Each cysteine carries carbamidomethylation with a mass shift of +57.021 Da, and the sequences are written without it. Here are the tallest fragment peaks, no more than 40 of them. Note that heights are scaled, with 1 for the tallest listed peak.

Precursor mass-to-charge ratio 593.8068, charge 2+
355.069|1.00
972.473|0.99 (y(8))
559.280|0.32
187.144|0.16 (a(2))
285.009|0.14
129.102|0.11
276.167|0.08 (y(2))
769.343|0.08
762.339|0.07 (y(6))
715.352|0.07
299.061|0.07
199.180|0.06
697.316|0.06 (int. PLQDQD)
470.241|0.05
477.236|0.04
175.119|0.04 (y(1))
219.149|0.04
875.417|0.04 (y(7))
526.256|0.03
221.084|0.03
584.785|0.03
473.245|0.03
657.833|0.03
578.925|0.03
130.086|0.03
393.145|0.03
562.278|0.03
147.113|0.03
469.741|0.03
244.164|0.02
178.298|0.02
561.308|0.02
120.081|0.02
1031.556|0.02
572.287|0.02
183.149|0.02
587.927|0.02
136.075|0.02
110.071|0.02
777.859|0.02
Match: TIPLQDQDTR [moderate, 70%]; else anything else [very weak, 30%]
Observed mass: 1185.599 Da

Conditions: The enzyme used for digestion was trypsin. MS/MS acquired on Orbitrap Fusion Lumos. Peaks come from MaxQuant's processed lists, in which most multiply charged fragments are given as 1+.